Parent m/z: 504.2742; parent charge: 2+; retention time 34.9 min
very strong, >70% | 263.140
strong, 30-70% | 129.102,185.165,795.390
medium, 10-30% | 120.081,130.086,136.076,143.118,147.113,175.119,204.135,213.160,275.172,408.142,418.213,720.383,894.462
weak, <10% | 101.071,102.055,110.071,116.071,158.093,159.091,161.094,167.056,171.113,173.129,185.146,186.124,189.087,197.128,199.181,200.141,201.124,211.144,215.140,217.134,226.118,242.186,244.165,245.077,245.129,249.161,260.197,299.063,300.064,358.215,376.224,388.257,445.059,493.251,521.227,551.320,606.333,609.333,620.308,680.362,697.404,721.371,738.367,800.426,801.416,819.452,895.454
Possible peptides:
- LVEDYLAGK [firm, 98%]
Mods: none
Chemical formula: C46H74N10O15
Monoisotopic mass: 1006.5335 Da
Matched intensity: 46%
Cleavages seen: 7 of 8
Measured neutral mass: 1006.534 Da
Peak annotations: 102.055 [immonium E], 129.102 [y1-H2O], 130.086 [y1-NH3], 136.076 [immonium Y], 147.113 [y1], 185.165 [a2], 186.124 [y2-H2O], 204.135 [y2], 213.160 [b2], 275.172 [y3], 388.257 [y4], 408.142 [internal EDY], 521.227 [internal EDYL], 551.320 [y5], 795.390 [y7], 894.462 [y8]

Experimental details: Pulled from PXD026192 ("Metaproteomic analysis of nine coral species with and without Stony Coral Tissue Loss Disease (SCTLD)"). Sample conditions: organism: Pseudodiploria strigosa; material: coral nubbin (tissue with skeleton). The protein sample was treated with trypsin for digestion. The instrument used was Orbitrap Fusion Lumos.